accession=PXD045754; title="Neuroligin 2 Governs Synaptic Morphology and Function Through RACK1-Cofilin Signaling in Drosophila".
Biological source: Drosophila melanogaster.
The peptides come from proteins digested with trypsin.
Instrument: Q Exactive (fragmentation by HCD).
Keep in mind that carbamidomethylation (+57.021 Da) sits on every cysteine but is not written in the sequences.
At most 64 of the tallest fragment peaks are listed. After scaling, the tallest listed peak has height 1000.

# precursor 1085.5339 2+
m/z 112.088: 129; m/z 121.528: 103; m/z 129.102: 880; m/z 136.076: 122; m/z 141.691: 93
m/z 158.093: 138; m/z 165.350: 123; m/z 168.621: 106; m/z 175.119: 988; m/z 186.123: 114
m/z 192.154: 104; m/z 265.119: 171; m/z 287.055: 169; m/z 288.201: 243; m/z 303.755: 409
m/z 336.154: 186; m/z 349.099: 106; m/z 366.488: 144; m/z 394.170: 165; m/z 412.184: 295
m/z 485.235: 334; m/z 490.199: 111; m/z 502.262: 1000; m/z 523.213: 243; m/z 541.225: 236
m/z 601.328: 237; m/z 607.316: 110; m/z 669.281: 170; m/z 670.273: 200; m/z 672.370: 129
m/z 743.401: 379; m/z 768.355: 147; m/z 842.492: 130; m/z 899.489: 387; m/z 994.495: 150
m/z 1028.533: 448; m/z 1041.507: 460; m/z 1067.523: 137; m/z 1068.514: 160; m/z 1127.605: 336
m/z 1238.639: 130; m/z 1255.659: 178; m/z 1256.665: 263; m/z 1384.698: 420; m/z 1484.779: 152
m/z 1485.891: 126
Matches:
- QGKDEEVEQVEGVAAVPTER (prob. 99%)
Modified residues: none; Theoretical neutral mass: 2169.0550 Da; Error: -0.8 ppm; Share of listed intensity explained: 58%; Backbone bonds with an ion: 10 of 19; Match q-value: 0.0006; From protein: Leucine-rich PPR motif-containing protein, mitochondrial (bsf, Q9VJ86); Residues: 549-568; Stretches of unproven order: Q1-V7, G12-V13, P17-E19
Annotated peaks: 175.119: y_1, 502.262: y_4, 601.328: y_5, 672.370: y_6, 743.401: y_7, 899.489: y_9, 1028.533: y_10, 1127.605: y_11, 1255.659: y_12, 1384.698: y_13, 485.235: y_4-NH3, 1238.639: y_12-NH3, 412.184: b_4-NH3, 541.225: b_5-NH3, 669.281: b_6-H2O, 670.273: b_6-NH3, 768.355: b_7-H2O, 158.093: a_2, 186.123: internal GK, 112.088: immonium R-NH3, 1256.665: y_12 iso1